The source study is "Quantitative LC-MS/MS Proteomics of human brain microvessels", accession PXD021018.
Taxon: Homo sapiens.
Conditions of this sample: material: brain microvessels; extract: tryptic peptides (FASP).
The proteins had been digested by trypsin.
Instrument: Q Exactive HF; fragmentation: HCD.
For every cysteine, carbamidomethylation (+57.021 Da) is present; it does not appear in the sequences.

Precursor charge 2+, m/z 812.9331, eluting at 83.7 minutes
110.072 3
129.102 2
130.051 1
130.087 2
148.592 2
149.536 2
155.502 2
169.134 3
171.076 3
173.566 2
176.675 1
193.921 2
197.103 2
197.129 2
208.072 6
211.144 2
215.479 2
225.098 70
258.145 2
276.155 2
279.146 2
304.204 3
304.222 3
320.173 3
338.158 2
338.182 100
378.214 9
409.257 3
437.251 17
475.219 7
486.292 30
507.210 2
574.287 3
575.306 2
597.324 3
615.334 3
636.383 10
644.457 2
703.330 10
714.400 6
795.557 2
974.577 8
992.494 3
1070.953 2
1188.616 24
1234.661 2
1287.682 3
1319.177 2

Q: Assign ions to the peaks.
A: 276.16 (y2 +EK), 486.29 (y4 +PL), 615.33 (y5 +E), 714.40 (y6 +V), 992.49 (y8 +YD), 1188.62 (y10 +PV), 1287.68 (y11 +V), 225.10 (b2 +SH), 338.18 (b3 +L), 437.25 (b4 +V), 129.10 (y1-H2O), 130.09 (y1-NH3), 258.15 (y2-H2O), 597.32 (y5-H2O), 320.17 (b3-H2O), 197.10 (a2), 409.26 (a4), 169.13 (int(VP-CO)), 197.13 (int(VP)), 211.14 (int(PL)), 475.22 (int(PVYD)), 507.21 (int(YDVE)), 574.29 (int(PVYDV)), 703.33 (int(PVYDVE)), 110.07 (Imm-H)

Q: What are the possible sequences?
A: SHLVPVYDVEPLEK [very strong]

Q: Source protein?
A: Pre-mRNA-processing-splicing factor 8 (PRPF8, Q6P2Q9), residues 903 to 916.